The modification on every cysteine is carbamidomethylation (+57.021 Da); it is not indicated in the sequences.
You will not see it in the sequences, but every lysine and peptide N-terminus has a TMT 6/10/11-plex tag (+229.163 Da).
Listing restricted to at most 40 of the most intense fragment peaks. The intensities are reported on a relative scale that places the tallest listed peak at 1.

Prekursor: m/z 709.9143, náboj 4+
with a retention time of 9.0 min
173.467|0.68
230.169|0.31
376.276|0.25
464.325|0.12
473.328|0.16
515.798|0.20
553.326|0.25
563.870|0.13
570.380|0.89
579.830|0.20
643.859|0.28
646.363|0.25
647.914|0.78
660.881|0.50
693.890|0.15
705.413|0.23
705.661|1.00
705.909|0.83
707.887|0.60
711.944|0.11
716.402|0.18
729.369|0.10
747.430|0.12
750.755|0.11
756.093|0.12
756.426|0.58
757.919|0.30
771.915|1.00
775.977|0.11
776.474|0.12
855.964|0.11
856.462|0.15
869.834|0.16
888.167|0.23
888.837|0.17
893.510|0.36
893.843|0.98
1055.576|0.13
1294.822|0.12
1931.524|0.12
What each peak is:
y1 +K	376.276
y2 +P	473.328
y3 +P	570.380
y4++ +K	464.325
y6++ +AQ	563.870
y8 +PA	1294.822
y8++	647.914
y9++ +Q	711.944
y10++ +Q	775.977
b5++	515.798
b6++ +Q	579.830
b7++ +Q	643.859
b8++ +Q	707.887
b9++ +Q	771.915
b11++ +PA	855.964
b14+++ +AQK	756.426
p-H2O++++	705.413
p-NH3++++	705.661
intact tag	230.169
p-NH3++++ isotope	705.909
y10++ isotope	776.474
b11++ isotope	856.462
Putative peptide: EGKQEQQQQPAAQKPPK (99%)
Mods: only the fixed ones; Monoisotopic mass: 2835.6378 Da; Error: -3.4 ppm; Share of listed intensity explained: 63%; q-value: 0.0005; Species: Chaetomium thermophilum; Precursor neutral mass: 2835.628 Da

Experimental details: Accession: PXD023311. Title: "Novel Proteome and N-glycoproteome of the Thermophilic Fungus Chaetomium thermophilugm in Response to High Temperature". Sample from Thermochaetoides thermophila. Experimental condition: strain: CGMCC 3.17990; material: mycelium; medium: CCM medium; time: 3 days growth; temperature: 30, 50 and 55 °C mixed in one TMT set; fraction: 5. The proteins underwent trypsin digestion. The instrument in this experiment was Q Exactive Plus; ions were fragmented by HCD.